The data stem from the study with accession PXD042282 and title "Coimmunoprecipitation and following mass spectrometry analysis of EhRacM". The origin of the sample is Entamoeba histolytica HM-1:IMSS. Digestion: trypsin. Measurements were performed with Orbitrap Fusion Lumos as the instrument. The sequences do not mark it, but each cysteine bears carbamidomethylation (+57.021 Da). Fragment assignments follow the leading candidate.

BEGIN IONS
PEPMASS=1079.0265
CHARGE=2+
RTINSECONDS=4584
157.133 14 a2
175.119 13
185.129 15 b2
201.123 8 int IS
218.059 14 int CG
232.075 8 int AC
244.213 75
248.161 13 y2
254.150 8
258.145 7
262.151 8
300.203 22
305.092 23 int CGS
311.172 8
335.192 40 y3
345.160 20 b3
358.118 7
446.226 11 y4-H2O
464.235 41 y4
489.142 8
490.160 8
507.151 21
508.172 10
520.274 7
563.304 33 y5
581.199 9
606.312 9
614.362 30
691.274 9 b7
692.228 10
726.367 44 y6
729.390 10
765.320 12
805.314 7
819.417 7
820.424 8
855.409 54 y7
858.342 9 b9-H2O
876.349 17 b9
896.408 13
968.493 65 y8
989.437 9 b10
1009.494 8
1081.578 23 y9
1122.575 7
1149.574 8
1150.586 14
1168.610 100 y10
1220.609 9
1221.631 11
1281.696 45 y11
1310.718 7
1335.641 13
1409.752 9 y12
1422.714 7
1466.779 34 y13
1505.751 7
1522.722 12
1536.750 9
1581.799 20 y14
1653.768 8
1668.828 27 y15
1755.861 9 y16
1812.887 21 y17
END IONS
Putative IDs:
#1 LACGSSDGQISIIEYVESTK (confidence 99%)
Modifications: only the fixed ones
Elemental formula: C91H149N23O35S
Calculated mass: 2156.0307 Da
Share of listed intensity explained: 63%
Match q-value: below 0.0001
Protein: Sec 13 protein, putative (EHI_001050, A0A8U0WPV8)
Position in protein: 103-122
Precursor neutral mass: 2156.038 Da